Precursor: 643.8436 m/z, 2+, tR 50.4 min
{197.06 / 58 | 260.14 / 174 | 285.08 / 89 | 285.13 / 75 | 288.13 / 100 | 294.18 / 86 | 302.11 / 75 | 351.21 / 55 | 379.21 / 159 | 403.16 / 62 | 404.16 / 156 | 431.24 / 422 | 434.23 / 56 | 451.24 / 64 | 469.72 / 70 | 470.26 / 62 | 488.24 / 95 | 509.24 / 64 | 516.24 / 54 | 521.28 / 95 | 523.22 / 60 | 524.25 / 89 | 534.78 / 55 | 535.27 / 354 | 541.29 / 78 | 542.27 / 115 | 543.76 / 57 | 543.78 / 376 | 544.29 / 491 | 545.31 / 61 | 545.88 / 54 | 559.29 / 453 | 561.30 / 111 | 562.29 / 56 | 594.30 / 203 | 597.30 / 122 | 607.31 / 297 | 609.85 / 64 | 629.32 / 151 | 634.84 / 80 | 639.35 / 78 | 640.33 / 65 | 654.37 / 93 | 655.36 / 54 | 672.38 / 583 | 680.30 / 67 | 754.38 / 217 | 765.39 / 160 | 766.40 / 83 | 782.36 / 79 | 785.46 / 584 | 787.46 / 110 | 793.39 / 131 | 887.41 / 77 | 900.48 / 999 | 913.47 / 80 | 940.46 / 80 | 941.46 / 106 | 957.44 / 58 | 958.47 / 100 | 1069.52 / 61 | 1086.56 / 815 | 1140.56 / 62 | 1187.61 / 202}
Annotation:
y2: 294.18
y3: 431.24
y4: 559.29
y5: 672.38
y6: 785.46
y7: 900.48
y8: 1086.56
y8^2+: 543.78
y9: 1187.61
y9^2+: 594.30
b9: 1140.56
y4-NH3: 542.27
y5-NH3: 655.36
y8-NH3: 1069.52
y8-H2O^2+: 534.78
y8-NH3^2+: 535.27
b5-H2O: 597.30
prec-H2O^2+: 634.84
int(TW-CO): 260.14
int(TW): 288.13
int(LQH): 379.21
int(TWD): 403.16
int(TWDL): 516.24
y8^2+ iso1: 544.29
Likeliest peptide: VTWDLLQHFK
Estimated probability: 99%
Theoretical neutral mass: 1285.6819 Da
Mass error: -7.2 ppm
Backbone bonds with an ion: 9 of 9
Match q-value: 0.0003
Precursor neutral mass: 1285.673 Da
Residues the ladder does not order: none

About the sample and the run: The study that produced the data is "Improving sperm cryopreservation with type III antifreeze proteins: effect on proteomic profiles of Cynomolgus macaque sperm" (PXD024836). Sample details: organism: Macaca fascicularis; material: sperm. Proteolysis: trypsin. Recorded on timsTOF Pro.